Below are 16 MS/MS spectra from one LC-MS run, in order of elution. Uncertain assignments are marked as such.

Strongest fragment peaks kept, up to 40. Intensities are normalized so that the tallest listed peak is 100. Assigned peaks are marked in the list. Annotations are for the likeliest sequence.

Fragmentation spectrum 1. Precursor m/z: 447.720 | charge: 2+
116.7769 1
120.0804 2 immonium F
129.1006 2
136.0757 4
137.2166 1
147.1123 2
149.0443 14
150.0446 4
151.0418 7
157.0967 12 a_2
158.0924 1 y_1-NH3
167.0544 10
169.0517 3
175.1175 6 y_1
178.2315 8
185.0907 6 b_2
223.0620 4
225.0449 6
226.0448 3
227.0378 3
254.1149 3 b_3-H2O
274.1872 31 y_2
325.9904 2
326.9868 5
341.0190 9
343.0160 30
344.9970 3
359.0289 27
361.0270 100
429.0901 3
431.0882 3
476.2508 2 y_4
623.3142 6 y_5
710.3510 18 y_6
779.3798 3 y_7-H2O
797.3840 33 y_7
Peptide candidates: {"PSSFSDVR": "very high"}

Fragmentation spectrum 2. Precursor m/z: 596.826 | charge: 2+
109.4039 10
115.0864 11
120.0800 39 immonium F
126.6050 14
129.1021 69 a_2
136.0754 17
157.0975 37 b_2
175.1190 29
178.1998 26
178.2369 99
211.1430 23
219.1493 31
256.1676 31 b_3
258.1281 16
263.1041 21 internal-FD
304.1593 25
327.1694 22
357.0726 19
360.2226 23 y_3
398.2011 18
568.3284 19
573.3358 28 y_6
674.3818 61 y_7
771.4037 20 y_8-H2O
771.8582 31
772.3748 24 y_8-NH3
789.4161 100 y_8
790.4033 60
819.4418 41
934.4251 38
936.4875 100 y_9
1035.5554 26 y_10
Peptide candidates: {"GVVFDTGGVNVK with an M+1 precursor": "very high"}

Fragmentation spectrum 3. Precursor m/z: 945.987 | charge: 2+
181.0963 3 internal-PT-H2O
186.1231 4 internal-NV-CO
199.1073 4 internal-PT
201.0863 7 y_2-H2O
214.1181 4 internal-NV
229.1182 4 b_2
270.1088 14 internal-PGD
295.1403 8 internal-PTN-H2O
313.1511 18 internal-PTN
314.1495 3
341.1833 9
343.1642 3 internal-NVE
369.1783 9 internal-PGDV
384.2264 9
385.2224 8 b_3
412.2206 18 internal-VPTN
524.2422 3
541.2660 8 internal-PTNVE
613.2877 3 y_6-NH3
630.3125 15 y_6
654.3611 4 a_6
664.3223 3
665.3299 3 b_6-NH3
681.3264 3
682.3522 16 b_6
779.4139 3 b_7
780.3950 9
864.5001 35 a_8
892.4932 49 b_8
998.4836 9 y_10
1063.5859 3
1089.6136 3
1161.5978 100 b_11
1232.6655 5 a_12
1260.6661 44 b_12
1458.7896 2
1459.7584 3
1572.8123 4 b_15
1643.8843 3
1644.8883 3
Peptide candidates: {"VERPAEPIPGDVPTNVEA with an M+1 precursor": "high"}

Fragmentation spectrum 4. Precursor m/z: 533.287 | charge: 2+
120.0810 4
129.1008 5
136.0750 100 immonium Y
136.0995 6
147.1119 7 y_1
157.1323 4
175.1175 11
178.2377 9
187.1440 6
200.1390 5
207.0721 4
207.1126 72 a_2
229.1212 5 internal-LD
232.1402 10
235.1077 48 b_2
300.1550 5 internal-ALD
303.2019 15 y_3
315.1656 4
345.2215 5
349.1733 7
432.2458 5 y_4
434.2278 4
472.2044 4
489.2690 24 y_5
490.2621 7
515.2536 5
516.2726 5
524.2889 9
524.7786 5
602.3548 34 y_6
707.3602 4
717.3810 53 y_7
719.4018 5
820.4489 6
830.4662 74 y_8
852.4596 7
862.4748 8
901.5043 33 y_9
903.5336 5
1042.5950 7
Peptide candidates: {"YALDLGEGVK with an M+1 precursor": "very high"}

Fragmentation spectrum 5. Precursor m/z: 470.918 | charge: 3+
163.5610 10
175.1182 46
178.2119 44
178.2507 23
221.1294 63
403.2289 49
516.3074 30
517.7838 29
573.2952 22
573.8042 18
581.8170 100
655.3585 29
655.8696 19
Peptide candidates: no reliable match

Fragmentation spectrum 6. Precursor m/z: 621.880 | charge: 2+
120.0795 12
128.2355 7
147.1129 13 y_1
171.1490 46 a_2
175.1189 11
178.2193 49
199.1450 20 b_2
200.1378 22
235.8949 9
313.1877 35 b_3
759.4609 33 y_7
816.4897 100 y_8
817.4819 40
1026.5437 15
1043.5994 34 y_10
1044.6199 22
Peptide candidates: {"VVNIGPTSITLK with an M+1 precursor": "high"}

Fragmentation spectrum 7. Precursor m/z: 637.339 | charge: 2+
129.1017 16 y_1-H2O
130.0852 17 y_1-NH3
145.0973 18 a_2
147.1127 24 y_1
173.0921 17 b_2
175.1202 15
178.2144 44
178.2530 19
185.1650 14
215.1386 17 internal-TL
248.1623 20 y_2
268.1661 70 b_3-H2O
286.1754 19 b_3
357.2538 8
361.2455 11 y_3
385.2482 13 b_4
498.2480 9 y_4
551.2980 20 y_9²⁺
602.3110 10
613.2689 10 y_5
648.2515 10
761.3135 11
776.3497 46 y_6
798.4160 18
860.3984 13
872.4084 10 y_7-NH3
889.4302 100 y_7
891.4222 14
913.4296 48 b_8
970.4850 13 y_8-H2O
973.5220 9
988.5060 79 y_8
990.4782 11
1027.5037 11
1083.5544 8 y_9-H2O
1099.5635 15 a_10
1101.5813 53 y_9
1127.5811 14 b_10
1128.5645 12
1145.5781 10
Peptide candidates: {"ATLVIYDDLTK with a sodium ion in place of a proton (+21.982 Da); the site is not settled": "high"}

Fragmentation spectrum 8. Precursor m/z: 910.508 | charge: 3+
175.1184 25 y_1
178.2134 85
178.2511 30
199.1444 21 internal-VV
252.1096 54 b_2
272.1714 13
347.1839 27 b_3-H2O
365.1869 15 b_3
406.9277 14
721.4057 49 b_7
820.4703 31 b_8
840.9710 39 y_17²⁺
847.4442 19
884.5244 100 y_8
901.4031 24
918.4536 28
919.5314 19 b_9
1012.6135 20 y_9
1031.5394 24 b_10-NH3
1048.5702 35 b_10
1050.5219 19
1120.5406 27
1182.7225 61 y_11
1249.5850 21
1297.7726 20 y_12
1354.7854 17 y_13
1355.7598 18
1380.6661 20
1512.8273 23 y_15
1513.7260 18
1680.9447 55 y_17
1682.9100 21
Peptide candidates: {"HNIGSLVVVEPAASGN(+0.98)GLKPVGILTER with an M+1 precursor": "high"}

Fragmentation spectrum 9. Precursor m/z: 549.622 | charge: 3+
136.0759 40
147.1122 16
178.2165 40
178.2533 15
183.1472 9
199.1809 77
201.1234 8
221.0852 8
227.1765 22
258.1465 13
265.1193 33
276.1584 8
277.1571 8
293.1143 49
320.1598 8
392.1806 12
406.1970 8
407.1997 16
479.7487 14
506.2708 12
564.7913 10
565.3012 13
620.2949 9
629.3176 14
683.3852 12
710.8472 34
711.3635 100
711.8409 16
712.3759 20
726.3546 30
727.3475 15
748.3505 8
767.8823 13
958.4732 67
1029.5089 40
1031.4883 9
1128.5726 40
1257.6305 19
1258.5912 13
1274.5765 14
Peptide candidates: none found

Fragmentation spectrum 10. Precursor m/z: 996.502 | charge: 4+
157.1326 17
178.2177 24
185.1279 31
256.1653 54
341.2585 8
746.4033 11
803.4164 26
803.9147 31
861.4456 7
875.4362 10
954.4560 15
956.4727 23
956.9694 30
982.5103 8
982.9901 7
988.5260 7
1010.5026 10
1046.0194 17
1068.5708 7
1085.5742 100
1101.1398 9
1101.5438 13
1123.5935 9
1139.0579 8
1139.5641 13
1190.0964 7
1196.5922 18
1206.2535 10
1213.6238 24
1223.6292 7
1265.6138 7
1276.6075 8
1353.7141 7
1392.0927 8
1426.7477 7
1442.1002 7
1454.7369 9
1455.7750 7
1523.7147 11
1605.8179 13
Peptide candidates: no reliable match

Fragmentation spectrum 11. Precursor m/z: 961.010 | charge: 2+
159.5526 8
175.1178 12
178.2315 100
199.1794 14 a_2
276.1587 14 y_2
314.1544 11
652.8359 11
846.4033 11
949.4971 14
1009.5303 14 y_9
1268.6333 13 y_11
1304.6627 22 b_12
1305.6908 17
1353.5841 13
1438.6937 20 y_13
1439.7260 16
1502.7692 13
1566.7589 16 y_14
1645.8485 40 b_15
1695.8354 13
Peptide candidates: {"ILQQGIQMGAIELLDEK with a sodium ion in place of a proton (+21.982 Da); the site is not settled": "low"}

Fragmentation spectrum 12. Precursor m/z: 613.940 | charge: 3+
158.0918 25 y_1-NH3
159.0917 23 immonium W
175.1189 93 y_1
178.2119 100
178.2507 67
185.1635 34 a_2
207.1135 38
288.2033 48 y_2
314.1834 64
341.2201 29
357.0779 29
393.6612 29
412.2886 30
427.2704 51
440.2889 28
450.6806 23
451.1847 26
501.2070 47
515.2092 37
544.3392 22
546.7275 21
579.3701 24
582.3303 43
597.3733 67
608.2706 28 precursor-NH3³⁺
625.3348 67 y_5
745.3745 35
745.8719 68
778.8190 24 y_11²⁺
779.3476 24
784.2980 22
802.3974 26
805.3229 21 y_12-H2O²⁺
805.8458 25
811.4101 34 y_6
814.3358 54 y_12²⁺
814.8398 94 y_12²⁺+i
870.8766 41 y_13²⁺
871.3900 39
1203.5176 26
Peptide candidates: {"VLAWYDNEWSYSLR and a calcium ion in place of two protons (+37.947 Da), position not fixed by the fragments": "high"}

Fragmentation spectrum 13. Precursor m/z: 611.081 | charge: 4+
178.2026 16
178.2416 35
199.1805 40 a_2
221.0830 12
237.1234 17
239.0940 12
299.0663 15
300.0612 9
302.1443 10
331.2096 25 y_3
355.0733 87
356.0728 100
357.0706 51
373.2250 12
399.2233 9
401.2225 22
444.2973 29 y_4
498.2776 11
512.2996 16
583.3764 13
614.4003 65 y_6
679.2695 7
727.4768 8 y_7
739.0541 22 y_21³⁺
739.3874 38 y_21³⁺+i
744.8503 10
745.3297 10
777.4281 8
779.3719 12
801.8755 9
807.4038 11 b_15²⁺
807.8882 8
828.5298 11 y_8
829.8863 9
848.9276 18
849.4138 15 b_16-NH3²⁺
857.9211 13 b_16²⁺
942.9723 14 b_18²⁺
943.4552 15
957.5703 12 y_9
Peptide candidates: {"LITYGVLAGDKDSIETIGIIGVR with a calcium ion in place of two protons (+37.947 Da); the site is not settled": "low"}

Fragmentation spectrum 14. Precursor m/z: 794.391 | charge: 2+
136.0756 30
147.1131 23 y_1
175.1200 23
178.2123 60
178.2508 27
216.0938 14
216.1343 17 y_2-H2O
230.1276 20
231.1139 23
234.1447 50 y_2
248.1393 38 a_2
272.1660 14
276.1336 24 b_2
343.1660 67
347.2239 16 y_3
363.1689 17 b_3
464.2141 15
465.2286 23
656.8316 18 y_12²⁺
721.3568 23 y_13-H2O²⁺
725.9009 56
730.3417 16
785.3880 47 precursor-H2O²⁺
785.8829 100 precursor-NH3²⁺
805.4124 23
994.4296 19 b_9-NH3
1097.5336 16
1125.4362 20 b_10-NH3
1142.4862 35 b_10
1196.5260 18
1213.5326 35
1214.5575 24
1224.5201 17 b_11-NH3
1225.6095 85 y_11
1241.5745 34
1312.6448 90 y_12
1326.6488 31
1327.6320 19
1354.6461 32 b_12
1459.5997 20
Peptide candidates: {"QFSPEEISAMVLSK plus a sodium ion in place of a proton (+21.982 Da), site not determined": "low"}

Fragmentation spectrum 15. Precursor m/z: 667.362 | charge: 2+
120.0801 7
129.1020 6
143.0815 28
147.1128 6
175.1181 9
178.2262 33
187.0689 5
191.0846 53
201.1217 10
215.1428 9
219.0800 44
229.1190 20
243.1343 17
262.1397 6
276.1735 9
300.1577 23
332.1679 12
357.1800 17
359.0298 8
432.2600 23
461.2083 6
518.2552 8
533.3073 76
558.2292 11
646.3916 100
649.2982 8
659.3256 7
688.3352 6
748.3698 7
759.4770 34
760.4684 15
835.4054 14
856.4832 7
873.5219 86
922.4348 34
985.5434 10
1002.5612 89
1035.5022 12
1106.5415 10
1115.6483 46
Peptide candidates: no confident match

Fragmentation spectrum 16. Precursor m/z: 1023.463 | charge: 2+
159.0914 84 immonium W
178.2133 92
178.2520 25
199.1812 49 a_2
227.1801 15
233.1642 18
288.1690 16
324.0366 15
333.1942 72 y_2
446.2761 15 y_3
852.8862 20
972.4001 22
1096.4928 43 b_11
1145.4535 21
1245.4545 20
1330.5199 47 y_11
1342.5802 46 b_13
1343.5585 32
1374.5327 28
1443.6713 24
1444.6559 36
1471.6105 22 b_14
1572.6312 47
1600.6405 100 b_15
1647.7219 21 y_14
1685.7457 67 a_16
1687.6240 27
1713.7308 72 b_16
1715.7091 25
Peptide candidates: {"LIDGGFIGEGDMDEELWK + a sodium ion in place of a proton (+21.982 Da) (site open)": "low"}

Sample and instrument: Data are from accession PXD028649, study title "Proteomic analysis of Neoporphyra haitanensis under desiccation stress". Organism: Pyropia haitanensis. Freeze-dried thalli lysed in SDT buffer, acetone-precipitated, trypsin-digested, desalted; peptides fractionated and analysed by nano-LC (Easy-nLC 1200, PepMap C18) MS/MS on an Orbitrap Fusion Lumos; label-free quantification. The digest was prepared with trypsin. How were the spectra acquired? On Orbitrap Fusion Lumos, using HCD.